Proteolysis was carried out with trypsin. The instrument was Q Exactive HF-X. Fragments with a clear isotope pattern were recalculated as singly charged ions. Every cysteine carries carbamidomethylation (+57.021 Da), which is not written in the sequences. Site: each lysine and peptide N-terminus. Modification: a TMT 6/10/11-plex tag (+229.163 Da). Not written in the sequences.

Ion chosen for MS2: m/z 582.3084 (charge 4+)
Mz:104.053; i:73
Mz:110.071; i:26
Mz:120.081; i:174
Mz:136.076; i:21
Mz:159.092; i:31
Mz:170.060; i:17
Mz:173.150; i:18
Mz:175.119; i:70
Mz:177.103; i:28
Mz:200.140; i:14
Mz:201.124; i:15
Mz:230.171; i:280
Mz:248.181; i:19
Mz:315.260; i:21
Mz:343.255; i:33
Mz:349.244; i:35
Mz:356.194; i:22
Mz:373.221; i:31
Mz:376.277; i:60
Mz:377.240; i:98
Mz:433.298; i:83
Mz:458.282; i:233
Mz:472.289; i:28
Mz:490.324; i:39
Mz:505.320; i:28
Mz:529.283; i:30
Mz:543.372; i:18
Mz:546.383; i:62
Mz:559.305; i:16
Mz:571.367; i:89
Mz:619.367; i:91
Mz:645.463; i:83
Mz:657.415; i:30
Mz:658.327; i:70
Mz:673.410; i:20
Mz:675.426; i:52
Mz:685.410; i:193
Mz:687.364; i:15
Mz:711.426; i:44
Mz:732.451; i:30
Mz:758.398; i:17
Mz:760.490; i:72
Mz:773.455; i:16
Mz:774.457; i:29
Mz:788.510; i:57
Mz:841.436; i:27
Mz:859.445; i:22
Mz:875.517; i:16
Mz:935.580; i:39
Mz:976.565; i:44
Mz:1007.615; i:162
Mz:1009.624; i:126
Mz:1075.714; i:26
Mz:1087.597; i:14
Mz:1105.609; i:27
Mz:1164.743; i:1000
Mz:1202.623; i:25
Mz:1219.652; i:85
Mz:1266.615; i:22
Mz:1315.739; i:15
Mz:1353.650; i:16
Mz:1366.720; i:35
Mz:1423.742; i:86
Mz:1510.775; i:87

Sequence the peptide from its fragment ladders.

The neutral mass calculated from the precursor m/z 582.3084 and charge 4+ is 2325.204 Da.

Here is the y series, read from the C-terminus and starting from water plus a proton (19.018):
y1 175.119: +156.101 = R
y3 645.463: +470.344 = a gap that fits K(+229.16) + L/I (order open)
y4 760.490: +115.027 = D
y5 875.517: +115.027 = D
y6 976.565: +101.048 = T
y7 1105.609: +129.044 = E
y8 1219.652: +114.043 = N
y9 1366.720: +147.068 = F
y10 1423.742: +57.022 = G
y11 1510.775: +87.033 = S
Interval from the last y ion to the full peptide (MH+): 815.44 = a stretch that the mass alone does not identify

Series: b; read from: N-terminus; start: a proton (1.007):
b1 343.255: +342.248 = L/I with the terminal +229.16
b2 458.282: +115.027 = D
b3 571.367: +113.085 = L/I
b4 685.410: +114.043 = N

Joining the ladders at b 685.410 and y 1510.775: 131.03 = M

Partial sequence: LDLNMSGFNETDD[470.344]R. Any L could be I.

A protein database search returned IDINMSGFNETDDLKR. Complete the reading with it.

LK(+229.16) accounts for the 470.344 gap (calc. 470.342).
The peptide's calculated mass is 2325.204 Da.

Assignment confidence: firm, 99%
Assigned peaks: intact tag = 230.171 | b2 = 458.282 | b4 = 685.410 | immonium F = 120.081 | b3 = 571.367 | y11 = 1510.775 | y10 = 1423.742 | y8 = 1219.652 | y3 = 645.463 | immonium M = 104.053 | y4 = 760.490 | y1 = 175.119 | y6 = 976.565 | y9 = 1366.720 | b1 = 343.255 | a4 = 657.415 | y7 = 1105.609 | y8-17 = 1202.623 | a1 = 315.260 | a3 = 543.372 | y5 = 875.517 | y7-18 = 1087.597